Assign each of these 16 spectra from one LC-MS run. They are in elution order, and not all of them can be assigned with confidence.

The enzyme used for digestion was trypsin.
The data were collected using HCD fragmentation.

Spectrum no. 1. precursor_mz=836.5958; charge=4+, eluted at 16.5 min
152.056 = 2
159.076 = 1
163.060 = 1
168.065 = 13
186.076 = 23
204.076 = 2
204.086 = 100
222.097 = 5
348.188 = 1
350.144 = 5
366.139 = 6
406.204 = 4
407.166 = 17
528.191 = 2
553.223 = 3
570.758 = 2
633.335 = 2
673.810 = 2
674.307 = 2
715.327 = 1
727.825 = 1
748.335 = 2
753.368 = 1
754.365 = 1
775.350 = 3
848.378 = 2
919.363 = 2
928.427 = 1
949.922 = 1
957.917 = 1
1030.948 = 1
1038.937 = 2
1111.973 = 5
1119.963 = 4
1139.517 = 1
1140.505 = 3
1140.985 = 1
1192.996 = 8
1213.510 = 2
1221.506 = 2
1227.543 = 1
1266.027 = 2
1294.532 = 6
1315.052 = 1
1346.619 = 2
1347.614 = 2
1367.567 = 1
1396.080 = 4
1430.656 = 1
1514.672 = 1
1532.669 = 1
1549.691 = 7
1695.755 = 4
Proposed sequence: not identified

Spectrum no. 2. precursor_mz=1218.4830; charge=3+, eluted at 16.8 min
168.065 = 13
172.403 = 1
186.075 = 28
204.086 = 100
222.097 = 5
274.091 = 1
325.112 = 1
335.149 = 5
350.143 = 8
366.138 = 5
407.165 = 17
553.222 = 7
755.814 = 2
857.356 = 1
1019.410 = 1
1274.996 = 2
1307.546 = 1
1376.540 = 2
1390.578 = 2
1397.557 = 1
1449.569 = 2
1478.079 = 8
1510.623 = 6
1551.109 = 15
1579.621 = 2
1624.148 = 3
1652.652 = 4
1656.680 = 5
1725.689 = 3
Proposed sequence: unknown

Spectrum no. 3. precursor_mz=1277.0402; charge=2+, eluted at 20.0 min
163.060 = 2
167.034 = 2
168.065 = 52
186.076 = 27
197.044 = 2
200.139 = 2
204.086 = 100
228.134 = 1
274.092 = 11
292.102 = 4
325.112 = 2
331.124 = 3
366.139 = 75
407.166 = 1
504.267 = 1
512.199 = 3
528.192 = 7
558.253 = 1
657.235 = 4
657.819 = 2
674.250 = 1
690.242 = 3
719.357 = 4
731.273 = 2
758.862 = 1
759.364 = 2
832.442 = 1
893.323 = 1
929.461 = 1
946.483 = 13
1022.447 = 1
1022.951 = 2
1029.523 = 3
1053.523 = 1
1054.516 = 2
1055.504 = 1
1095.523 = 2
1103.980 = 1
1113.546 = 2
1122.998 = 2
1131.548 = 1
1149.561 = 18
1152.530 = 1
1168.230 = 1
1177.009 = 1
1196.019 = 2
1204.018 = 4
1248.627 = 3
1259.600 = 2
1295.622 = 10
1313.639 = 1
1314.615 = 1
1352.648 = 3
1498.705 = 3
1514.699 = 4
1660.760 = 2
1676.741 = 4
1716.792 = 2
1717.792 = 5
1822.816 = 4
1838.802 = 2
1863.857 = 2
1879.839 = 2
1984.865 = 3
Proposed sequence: NISQDLEK, glycosylated (about 1607 Da of glycan, composition uncertain)
Confidence: good
Peak annotations: y4 = 504.267; y6 = 719.357; y7 = 832.442; b2 = 228.134; b5 = 558.253; a2 = 200.139; HexNAc-2H2O = 168.065; HexNAc-H2O = 186.076; HexNAc = 204.086; HexHexNAc = 366.139; HexHexNAcFuc = 512.199; Hex2HexNAc = 528.192; Y0 = 946.483; Y1 = 1149.561; Y1+Fuc = 1295.622; Y2 = 1352.648; Y2+Fuc = 1498.705; Y3 = 1514.699; Y4 = 1676.741; Y5 = 1838.802; internal SQD = 331.124

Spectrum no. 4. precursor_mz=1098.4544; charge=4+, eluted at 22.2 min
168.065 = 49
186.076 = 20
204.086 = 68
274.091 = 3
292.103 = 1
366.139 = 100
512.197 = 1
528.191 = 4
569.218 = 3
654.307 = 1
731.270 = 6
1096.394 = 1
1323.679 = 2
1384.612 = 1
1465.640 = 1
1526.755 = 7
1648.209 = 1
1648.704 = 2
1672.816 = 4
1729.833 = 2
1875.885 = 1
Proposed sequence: unknown

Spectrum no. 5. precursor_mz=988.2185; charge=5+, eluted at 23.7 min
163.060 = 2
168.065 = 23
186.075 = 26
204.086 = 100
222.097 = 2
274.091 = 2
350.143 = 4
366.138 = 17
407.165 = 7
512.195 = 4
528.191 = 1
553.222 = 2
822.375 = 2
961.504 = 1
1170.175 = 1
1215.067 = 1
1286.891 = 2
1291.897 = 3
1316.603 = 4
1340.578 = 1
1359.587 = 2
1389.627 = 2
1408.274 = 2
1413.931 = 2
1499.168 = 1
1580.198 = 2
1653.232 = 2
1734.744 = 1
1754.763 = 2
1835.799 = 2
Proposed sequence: unknown

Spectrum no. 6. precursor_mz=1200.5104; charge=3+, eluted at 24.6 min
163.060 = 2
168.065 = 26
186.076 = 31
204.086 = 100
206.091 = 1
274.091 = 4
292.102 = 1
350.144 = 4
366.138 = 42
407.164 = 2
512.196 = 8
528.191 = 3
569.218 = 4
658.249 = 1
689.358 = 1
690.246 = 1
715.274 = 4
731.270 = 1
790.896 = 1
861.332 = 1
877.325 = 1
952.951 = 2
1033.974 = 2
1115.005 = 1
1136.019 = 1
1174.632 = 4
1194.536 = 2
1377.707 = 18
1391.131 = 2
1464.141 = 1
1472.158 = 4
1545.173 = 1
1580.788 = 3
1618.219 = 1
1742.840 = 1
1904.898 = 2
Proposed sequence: not identified

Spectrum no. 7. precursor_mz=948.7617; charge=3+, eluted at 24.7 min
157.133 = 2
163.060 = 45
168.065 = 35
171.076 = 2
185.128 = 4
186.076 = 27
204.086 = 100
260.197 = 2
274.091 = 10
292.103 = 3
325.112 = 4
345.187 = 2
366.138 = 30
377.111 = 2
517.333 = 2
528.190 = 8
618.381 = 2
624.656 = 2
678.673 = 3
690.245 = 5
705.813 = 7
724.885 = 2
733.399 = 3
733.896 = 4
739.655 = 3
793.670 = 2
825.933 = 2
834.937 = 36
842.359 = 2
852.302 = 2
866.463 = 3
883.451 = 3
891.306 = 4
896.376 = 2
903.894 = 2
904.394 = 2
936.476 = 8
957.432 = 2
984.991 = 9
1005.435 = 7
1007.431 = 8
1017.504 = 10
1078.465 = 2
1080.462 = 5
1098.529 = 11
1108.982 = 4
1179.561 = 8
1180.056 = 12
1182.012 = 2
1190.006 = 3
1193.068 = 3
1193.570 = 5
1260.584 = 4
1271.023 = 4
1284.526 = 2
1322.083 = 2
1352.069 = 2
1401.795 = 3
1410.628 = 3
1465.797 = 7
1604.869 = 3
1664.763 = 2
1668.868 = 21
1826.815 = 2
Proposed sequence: LAVTNTTM[Oxidation]TGTVLK plus an N-glycan near 1378 Da; its composition is open
Confidence: good
Peak annotations: y2 = 260.197; y5 = 517.333; y6 = 618.381; y8 = 866.463; b2 = 185.128; a2 = 157.133; HexNAc-2H2O = 168.065; HexNAc-H2O = 186.076; HexNAc = 204.086; HexHexNAc = 366.138; Hex2HexNAc = 528.190; Y2+++ = 624.656; Y3+++ = 678.673; Y0++ = 733.399; Y1++ = 834.937; Y2++ = 936.476; Y3++ = 1017.504; Y4++ = 1098.529; Y5++ = 1179.561; Y0 = 1465.797; Y1 = 1668.868; Y0++ 13C = 733.896; Y5++ 13C = 1180.056

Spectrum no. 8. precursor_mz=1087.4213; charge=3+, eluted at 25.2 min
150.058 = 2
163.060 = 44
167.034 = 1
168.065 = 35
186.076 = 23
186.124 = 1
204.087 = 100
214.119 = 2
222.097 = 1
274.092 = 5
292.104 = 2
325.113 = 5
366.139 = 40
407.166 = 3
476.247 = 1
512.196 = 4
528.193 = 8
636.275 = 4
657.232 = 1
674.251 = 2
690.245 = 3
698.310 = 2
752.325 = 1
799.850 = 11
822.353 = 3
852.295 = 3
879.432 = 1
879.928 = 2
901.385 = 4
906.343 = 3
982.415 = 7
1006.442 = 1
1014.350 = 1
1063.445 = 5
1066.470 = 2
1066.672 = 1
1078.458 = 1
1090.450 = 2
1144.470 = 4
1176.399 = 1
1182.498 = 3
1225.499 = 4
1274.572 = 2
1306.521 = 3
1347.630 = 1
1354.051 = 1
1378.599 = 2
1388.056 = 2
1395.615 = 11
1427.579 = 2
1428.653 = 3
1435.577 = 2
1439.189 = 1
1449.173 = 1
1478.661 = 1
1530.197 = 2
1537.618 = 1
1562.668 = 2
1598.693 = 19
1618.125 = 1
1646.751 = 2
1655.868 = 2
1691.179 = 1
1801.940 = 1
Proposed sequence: NVSC[Carbamidomethyl]LWC[Carbamidomethyl]NTNK plus an N-glycan near 1865 Da; its composition is open
Confidence: good
Peak annotations: y4 = 476.247; y5 = 636.275; y6 = 822.353; y9 = 1182.498; b2 = 214.119; a2 = 186.124; HexNAc-2H2O = 168.065; HexNAc-H2O = 186.076; HexNAc = 204.087; HexHexNAc = 366.139; Hex2HexNAc = 528.193; Y0++ = 698.310; Y1++ = 799.850; Y2++ = 901.385; Y3++ = 982.415; Y4++ = 1063.445; Y5++ = 1144.470; Y0 = 1395.615; Y1 = 1598.693

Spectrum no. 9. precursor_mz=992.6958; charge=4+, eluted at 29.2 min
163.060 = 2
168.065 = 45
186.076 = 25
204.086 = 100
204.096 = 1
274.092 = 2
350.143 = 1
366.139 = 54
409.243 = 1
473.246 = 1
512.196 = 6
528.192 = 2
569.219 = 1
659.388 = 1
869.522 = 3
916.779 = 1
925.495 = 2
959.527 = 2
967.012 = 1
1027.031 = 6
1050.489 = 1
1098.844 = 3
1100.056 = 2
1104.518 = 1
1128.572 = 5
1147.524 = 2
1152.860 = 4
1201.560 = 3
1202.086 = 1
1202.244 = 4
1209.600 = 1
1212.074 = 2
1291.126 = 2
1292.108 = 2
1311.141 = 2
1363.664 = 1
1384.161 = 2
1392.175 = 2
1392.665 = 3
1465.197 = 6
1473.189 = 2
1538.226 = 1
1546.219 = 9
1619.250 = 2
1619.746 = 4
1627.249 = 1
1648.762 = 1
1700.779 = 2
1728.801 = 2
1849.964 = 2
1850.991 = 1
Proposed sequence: LSHDANETLPLHLYVK carrying about 2118 Da of N-glycan of unsettled composition
Confidence: good
Peak annotations: y3 = 409.243; y5 = 659.388; y7 = 869.522; HexNAc-2H2O = 168.065; HexNAc-H2O = 186.076; HexNAc = 204.086; HexHexNAc = 366.139; HexHexNAcFuc = 512.196; Hex2HexNAc = 528.192; Y0++ = 925.495; Y1++ = 1027.031; Y1+Fuc++ = 1100.056; Y2++ = 1128.572; Y3++ = 1209.600; Y0 = 1849.964

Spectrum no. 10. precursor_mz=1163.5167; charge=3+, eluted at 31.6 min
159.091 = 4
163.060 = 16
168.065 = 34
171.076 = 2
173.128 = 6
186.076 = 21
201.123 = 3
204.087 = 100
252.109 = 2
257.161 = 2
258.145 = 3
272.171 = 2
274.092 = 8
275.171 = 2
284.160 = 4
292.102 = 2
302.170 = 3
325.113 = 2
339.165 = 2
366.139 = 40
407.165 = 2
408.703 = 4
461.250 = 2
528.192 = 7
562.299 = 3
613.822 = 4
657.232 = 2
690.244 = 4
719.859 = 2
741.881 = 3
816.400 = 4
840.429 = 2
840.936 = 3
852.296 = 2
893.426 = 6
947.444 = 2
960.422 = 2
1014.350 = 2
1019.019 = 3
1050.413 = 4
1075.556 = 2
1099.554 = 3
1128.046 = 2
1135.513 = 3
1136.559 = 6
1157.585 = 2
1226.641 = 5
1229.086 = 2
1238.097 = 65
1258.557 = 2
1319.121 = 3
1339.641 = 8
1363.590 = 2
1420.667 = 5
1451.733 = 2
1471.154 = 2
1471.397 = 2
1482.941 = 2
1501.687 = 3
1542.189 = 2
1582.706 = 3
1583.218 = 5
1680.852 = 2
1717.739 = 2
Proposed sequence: SITVTLGAHNITEEEDTWQK carrying about 1216 Da of N-glycan of unsettled composition
Confidence: good
Peak annotations: y2 = 275.171; y3 = 461.250; y4 = 562.299; y5++ = 339.165; b2 = 201.123; b3 = 302.170; y2-H2O = 257.161; y2-NH3 = 258.145; y13-H2O = 1582.706; b3-H2O = 284.160; a2 = 173.128; HexNAc-2H2O = 168.065; HexNAc-H2O = 186.076; HexNAc = 204.087; HexHexNAc = 366.139; Hex2HexNAc = 528.192; Y2+++ = 893.426; Y3+++ = 947.444; Y0++ = 1136.559; Y1++ = 1238.097; Y2++ = 1339.641; Y3++ = 1420.667; Y4++ = 1501.687; internal HN = 252.109; immonium W = 159.091

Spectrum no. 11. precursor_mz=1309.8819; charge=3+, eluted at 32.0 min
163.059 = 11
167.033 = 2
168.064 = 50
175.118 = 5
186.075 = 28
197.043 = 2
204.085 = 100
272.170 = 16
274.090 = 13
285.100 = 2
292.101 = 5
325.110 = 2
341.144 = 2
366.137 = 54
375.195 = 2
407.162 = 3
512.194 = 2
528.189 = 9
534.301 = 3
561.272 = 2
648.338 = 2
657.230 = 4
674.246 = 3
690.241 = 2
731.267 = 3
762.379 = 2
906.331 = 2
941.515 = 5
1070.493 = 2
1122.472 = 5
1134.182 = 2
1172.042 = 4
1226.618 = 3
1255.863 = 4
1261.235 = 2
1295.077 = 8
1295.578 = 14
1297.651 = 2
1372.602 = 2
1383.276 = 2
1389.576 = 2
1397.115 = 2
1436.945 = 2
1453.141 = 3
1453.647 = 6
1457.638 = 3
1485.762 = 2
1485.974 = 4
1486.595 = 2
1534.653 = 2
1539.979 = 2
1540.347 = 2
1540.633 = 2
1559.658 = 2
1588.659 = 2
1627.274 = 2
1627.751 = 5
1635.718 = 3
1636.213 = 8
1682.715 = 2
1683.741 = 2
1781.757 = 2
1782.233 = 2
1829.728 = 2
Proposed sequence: no peptide assigned

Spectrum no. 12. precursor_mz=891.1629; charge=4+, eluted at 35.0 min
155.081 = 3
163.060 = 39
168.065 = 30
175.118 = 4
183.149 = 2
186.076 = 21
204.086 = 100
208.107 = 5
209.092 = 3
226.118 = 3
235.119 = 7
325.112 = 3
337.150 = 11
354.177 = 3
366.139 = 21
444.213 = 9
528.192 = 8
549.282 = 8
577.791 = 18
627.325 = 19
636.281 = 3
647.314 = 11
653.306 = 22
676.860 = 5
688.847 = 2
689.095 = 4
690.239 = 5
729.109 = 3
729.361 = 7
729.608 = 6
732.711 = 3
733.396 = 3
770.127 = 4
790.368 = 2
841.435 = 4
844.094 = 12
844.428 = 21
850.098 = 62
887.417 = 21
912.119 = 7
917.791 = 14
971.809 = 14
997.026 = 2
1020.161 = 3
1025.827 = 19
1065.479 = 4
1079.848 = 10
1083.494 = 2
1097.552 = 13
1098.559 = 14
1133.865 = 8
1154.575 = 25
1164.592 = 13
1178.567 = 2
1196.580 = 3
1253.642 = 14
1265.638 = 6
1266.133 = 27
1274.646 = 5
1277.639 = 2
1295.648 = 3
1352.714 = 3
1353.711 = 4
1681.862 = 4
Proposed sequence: QPQPN[Glycan:HexNAc2Hex5]VSELVVGPLPHPSYMR
Confidence: good
Peak annotations: y1 = 175.118; y5 = 653.306; y6 = 790.368; y7 = 887.417; y7++ = 444.213; y9 = 1097.552; y9++ = 549.282; y10 = 1154.575; y10++ = 577.791; y11 = 1253.642; y11++ = 627.325; y12 = 1352.714; y12++ = 676.860; y13++ = 733.396; y15 = 1681.862; y15++ = 841.435; b2 = 226.118; b3 = 354.177; y5-NH3 = 636.281; b2-H2O = 208.107; b2-NH3 = 209.092; b3-NH3 = 337.150; b6-NH3 = 647.314; HexNAc-2H2O = 168.065; HexNAc-H2O = 186.076; HexNAc = 204.086; HexHexNAc = 366.139; Hex2HexNAc = 528.192; Y3++++ = 729.109; Y1+++ = 850.098; Y2+++ = 917.791; Y3+++ = 971.809; Y4+++ = 1025.827; Y5+++ = 1079.848; Y1++ = 1274.646; internal GP = 155.081; internal PH = 235.119; Y3++++ 13C = 729.361; Y3++++ 13C2 = 729.608; y9 13C = 1098.559; y12 13C = 1353.711

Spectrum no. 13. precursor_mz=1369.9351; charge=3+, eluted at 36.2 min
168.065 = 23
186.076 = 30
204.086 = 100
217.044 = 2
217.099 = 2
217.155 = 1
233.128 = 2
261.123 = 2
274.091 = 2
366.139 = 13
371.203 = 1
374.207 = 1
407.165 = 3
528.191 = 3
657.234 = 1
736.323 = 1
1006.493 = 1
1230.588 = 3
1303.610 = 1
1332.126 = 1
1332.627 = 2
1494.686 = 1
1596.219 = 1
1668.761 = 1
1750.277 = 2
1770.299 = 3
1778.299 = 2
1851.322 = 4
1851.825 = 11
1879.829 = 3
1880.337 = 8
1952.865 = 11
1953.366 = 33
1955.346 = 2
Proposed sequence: no reliable match

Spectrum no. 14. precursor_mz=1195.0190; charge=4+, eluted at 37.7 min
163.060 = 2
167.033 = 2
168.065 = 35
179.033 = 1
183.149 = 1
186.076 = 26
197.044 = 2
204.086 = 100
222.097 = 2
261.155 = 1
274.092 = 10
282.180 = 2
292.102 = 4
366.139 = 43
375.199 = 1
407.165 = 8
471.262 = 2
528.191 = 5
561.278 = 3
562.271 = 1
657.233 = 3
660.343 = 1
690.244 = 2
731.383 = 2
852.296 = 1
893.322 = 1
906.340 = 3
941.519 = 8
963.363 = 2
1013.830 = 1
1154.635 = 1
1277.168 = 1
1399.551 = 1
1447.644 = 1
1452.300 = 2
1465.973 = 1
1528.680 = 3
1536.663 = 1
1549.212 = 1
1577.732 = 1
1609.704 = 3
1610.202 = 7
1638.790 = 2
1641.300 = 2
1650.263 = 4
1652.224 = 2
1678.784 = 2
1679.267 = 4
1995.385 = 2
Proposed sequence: unknown

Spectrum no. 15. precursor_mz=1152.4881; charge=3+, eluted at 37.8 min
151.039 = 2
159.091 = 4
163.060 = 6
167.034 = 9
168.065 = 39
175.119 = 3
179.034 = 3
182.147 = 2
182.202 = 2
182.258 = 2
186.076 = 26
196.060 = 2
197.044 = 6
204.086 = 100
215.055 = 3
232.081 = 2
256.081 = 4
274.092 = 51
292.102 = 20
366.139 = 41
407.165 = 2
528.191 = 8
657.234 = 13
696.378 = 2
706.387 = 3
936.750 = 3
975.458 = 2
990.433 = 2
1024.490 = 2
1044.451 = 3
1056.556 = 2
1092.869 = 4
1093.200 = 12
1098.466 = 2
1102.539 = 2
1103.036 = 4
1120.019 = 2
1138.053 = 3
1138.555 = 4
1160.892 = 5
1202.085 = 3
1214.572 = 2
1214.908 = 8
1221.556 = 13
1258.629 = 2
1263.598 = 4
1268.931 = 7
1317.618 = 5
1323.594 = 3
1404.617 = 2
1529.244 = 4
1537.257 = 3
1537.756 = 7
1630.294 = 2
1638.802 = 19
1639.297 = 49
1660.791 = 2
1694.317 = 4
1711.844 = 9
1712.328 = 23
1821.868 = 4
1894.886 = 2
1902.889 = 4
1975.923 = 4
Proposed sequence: unidentified

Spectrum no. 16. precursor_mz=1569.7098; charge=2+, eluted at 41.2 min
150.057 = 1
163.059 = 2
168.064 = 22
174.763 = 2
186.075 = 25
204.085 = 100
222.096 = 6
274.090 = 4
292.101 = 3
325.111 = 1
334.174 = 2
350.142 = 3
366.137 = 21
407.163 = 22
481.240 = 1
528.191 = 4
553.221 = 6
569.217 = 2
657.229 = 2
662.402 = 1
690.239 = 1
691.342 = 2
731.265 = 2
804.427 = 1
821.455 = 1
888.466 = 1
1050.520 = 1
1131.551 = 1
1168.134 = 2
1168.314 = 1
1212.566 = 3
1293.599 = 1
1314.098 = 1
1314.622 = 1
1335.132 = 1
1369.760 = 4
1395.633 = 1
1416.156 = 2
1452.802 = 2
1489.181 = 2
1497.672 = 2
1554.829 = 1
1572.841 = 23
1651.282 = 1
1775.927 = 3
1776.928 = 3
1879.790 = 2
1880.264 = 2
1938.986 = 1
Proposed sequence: GLYIFNLTSLTK carrying about 1769 Da of N-glycan of unsettled composition
Confidence: good
Peak annotations: y6 = 662.402; b3 = 334.174; b7 = 821.455; b6-NH3 = 691.342; b7-NH3 = 804.427; HexNAc-2H2O = 168.064; HexNAc-H2O = 186.075; HexNAc = 204.085; HexHexNAc = 366.137; Hex2HexNAc = 528.191; Y2++ = 888.466; Y4++ = 1050.520; Y5++ = 1131.551; Y0 = 1369.760; Y1 = 1572.841; Y2 = 1775.927; Y2 13C = 1776.928